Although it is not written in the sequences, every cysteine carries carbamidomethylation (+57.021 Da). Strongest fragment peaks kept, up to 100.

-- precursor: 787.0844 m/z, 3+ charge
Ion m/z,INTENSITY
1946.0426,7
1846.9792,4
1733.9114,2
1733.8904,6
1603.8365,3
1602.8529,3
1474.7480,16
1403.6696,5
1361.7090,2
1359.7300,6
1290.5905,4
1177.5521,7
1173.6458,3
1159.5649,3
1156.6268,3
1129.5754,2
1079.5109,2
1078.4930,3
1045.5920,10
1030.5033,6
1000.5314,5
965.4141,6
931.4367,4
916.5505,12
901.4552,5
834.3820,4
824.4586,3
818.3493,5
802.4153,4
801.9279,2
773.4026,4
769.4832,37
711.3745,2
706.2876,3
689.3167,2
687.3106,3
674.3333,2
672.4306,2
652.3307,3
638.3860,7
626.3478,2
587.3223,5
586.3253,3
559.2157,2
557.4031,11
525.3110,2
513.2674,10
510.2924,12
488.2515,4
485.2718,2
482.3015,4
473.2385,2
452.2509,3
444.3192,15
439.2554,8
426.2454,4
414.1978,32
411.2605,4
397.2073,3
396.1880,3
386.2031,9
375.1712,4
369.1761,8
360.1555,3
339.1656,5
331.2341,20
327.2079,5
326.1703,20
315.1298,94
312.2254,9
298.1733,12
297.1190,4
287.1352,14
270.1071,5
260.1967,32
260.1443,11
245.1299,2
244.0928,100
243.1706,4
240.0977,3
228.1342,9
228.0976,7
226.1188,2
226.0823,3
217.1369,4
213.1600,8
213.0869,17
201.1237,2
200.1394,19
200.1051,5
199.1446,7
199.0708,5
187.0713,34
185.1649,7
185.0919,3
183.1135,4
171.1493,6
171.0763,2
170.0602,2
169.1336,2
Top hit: DAGAVVIMKDWQEFPDILAKL - almost certain
Monoisotopic mass: 2358.2294 Da | Error: +0.9 ppm | Backbone bonds with an ion: 18 of 20 | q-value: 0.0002 | Protein match: HAD-superfamily hydrolase (BJF96_g6066, A0A2J8D7C1) | Location: 220-240 | Organism: Verticillium dahliae
Assigned peaks: internal VV-CO at 171.15, internal PD-CO at 185.09, internal VI-CO at 185.16, b(2) at 187.07, internal VV at 199.14, internal AGA at 200.11, internal AK at 200.14, internal PD at 213.09, internal VI at 213.16, internal IM-CO at 217.14, b(3)-H2O at 226.08, internal GAV at 228.13, y(2)-NH3 at 243.17, b(3) at 244.09, internal IM at 245.13, internal MK at 260.14, y(2) at 260.20, a(4) at 287.14, b(4)-H2O at 297.12, internal VVI at 312.23, b(4) at 315.13, internal PDI at 326.17, y(3) at 331.23, internal FPD at 360.16, internal MKD at 375.17, a(5) at 386.20, b(5)-H2O at 396.19, b(5) at 414.20, internal PDIL at 439.26, y(4) at 444.32, internal FPDI at 473.24, a(6) at 485.27, internal IMKD at 488.25, internal PDILA at 510.29, b(6) at 513.27, y(5) at 557.40, internal DWQE at 559.22, b(7) at 626.35, internal PDILAK at 638.39, y(6) at 672.43, y(7) at 769.48, y(13)²⁺ at 801.93, y(8) at 916.55, y(9) at 1045.59, y(10)-NH3 at 1156.63, y(10) at 1173.65, y(11) at 1359.73, y(12) at 1474.75, y(13) at 1602.85, y(14) at 1733.89, y(15) at 1846.98, y(16) at 1946.04

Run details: This sample is of Verticillium dahliae JR2 origin. Conditions of this sample: strain: JR2; material: mycelium; medium: potato dextrose medium; time: 5 days growth; extract: GFP-Trap pull-down eluate. Protease used: trypsin. Mass spectrometer: Q Exactive HF. The software merged each recognised isotope cluster into one peak at charge 1.